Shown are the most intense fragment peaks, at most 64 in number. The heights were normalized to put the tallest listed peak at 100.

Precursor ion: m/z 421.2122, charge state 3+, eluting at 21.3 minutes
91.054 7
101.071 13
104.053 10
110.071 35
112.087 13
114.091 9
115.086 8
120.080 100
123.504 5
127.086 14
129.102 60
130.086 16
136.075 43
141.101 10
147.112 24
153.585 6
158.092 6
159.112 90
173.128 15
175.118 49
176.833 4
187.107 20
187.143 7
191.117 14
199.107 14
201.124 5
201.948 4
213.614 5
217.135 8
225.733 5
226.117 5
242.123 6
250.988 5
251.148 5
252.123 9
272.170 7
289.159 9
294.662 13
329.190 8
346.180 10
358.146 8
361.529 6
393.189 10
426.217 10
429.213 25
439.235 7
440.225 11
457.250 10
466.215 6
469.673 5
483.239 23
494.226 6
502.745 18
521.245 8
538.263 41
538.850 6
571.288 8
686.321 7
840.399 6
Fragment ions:
y1 +R 175.118
y4++ +EQR 294.662
y7++ +GPD 429.213
y8++ +F 502.745
y9++ +A 538.263
b2 +SV 187.107
y1-NH3 158.092
y4-NH3 571.288
y5-NH3 686.321
y7-NH3 840.399
y8-NH3++ 494.226
a2 159.112
Q immonium 101.071
R-NH3 immonium 112.087
F immonium 120.080
Putative peptide: SVAFGPDEQRR (0.99)
Modifications: none
Error: -5.0 ppm
Intensity explained: 45%
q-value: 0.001
Species: Nitrospira moscoviensis
Neutral mass: 1260.615 Da
Order not fixed by the main ion series: S1-V2, G5-D7, E8-R10

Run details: Source species: Nitrospira moscoviensis. Recorded for this sample: run type: fraction series; strain: M-1; genome: NZ_CP011801.1; material: cells; medium: NOB mineral salts medium with nitrite; setting: membrane bioreactor, steady state; extract: soluble protein fraction, high pH reversed-phase fractionated; fraction: high pH fraction 3. Proteins were digested with trypsin. The experiment used Q Exactive as its mass spectrometer.